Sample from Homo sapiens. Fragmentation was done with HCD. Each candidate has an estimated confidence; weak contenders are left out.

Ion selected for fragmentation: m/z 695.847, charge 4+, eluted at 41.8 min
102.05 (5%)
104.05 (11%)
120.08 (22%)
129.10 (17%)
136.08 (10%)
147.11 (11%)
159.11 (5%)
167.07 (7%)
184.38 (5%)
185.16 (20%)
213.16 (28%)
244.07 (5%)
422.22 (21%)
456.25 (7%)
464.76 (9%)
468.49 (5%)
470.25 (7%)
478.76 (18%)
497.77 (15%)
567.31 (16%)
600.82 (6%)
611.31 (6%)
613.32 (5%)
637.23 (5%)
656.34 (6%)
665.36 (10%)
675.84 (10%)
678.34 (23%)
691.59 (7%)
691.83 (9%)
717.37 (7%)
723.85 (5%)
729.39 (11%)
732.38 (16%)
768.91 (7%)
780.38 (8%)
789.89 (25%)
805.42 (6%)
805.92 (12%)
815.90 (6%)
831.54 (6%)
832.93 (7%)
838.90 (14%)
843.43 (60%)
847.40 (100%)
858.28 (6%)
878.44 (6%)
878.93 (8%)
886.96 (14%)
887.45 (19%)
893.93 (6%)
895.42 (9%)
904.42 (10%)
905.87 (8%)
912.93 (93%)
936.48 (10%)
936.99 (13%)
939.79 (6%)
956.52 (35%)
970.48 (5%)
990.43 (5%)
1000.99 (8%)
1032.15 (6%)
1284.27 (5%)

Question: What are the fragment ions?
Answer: y(1) +K (147.11) | y(6) (665.36) | y(7) +D (780.38) | y(8) +D (895.42) | y(11)^2 +RAV (611.31) | y(12)^2 +E (675.84) | y(13)^2 +I (732.38) | y(14)^2 +D (789.89) | y(15)^2 +D (847.40) | y(16)^2 +M (912.93) | b(2) +VL (213.16) | b(7) (729.39) | b(8) +N (843.43) | b(8)^2 (422.22) | b(9) +L (956.52) | b(9)^2 (478.76) | b(16)^2 (893.93) | b(18)^2 +VD (1000.99) | y(1)-18 (129.10) | b(9)-17^2 (470.25) | a(2) (185.16) | precursor-17^4 (691.59) | Imm-E (102.05) | Imm-M (104.05) | Imm-F (120.08)

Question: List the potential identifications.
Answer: VLRGSTDNLMDDIERAVDDGVNTFK
Assignment confidence: secure, 99%

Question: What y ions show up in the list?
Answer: y1, y6, y7, y8, y11, y12, y13, y14, y15 and y16.

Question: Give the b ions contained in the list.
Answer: b2, b7, b8, b9, b16 and b18.